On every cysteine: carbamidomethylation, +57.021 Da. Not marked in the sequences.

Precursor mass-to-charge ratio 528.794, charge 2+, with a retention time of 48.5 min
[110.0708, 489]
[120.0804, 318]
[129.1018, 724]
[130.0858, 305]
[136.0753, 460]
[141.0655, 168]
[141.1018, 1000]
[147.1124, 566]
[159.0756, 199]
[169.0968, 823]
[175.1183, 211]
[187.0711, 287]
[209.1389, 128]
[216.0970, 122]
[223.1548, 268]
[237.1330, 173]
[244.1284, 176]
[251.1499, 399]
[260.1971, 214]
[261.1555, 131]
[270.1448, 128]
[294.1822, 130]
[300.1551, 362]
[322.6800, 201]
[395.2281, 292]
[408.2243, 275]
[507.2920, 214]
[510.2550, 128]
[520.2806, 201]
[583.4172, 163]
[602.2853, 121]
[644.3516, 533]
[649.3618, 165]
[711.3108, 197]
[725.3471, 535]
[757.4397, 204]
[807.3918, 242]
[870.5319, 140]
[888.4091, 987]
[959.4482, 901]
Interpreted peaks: 110.0708: H immonium | 120.0804: F immonium | 129.1018: y1-H2O | 130.0858: y1-NH3 | 147.1124: y1 | 159.0756: a2 | 187.0711: b2 | 244.1284: y2-NH3 | 261.1555: y2 | 300.1551: b3 | 322.6800: y5 2+ | 395.2281: b4-H2O | 408.2243: y3 | 507.2920: y4 | 520.2806: precursor-NH3 2+ | 644.3516: y5 | 649.3618: b6 | 757.4397: y6
Interpretation: GELIHVFNK (high, 99%)
Formula: C49H77N13O13 | Theoretical neutral mass: 1055.5764 Da | Share of listed intensity explained: 42% | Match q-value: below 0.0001 | Residues whose order the peaks leave open: G1-E2

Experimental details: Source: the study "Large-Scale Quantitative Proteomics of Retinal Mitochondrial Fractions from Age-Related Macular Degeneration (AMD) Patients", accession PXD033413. Origin (species): Homo sapiens. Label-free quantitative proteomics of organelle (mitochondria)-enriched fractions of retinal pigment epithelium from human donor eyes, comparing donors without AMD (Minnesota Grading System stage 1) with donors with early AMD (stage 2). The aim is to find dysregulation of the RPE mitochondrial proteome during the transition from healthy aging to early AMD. Experimental condition: material: retinal pigment epithelium, organelle-enriched fraction; clinical group: no AMD (Minnesota Grading System stage 1). Proteolysis: trypsin. Tandem mass spectra were obtained on Orbitrap Fusion Lumos.